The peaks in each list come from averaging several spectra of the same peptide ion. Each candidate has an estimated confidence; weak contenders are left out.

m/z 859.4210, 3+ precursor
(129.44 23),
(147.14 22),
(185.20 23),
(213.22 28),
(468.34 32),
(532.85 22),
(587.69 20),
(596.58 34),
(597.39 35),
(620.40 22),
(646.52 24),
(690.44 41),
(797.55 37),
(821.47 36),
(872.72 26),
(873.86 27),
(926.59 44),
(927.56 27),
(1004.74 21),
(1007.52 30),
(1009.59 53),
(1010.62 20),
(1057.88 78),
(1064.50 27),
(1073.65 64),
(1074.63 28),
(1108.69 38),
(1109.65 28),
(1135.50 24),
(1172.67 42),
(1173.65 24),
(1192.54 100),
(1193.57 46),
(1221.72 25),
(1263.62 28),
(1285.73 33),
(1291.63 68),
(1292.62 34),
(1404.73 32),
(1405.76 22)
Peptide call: DRDGFVMGEGAGVLVM(ox)ESLEHAIK
Reliability: 99%
Mods: oxidation on M16 | Explained intensity: 70% | Residues whose order the peaks leave open: D1-V6, G8-E9, S18-L19, H21-I23
Annotated peaks: y1 147.14, y4 468.34, y5 597.39, y7 797.55, y8 926.59, y9 1073.65, y10 1172.67, y11 1285.73, b6 690.44, b7 821.47, b9 1007.52, b10 1064.50, b10²⁺ 532.85, b11 1135.50, b12 1192.54, b12²⁺ 596.58, b13 1291.63, b13²⁺ 646.52, b14 1404.73, b3-H2O²⁺ 185.20, a13 1263.62, y8 isotope 927.56, y9 isotope 1074.63, y10 isotope 1173.65, b12 isotope 1193.57, b13 isotope 1292.62, b14 isotope 1405.76

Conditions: Organism(s): Zea mays. Fragmented using HCD. Expect fragment mass errors of up to 0.5 m/z.